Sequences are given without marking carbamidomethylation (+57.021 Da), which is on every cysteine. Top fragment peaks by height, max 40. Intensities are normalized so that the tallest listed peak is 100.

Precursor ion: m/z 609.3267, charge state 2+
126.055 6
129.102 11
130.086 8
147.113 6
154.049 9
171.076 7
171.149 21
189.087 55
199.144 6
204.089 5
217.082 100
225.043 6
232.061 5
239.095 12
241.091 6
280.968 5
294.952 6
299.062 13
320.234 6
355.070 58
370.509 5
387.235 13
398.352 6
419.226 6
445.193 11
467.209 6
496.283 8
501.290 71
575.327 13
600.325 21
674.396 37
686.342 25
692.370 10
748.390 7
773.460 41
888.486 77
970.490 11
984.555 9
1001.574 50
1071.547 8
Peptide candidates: {"SELDVVRGNTK": 0.99}
Formula: C50H88N16O19
Calculated monoisotopic mass: 1216.6412 Da
Mass error: -1.9 ppm
Explained intensity: 73%
Bond coverage: 8 of 10
Source protein: TOM1-like protein 2 (TOM1L2, Q6ZVM7)
Protein positions: 226-236
Protein's organism: Homo sapiens
Measured neutral mass: 1216.639 Da
Order taken from the database: S1-E2, G8-N9
Assignments: 147.11 [y1+]; 419.23 [y4+]; 575.33 [y5+]; 674.40 [y6+]; 773.46 [y7+]; 387.24 [y7++]; 888.49 [y8+]; 1001.57 [y9+]; 501.29 [y9++]; 217.08 [b2+]; 445.19 [b4+]; 970.49 [b9+]; 1071.55 [b10+]; 129.10 [y1-H2O+]; 130.09 [y1-NH3+]; 984.56 [y9-NH3+]; 189.09 [a2+]; 600.33 [precursor-H2O++]; 171.15 [internal VV-CO]; 199.14 [internal VV]

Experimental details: Organism of origin: Homo sapiens. Digestion protease: trypsin. Fragmentation: HCD.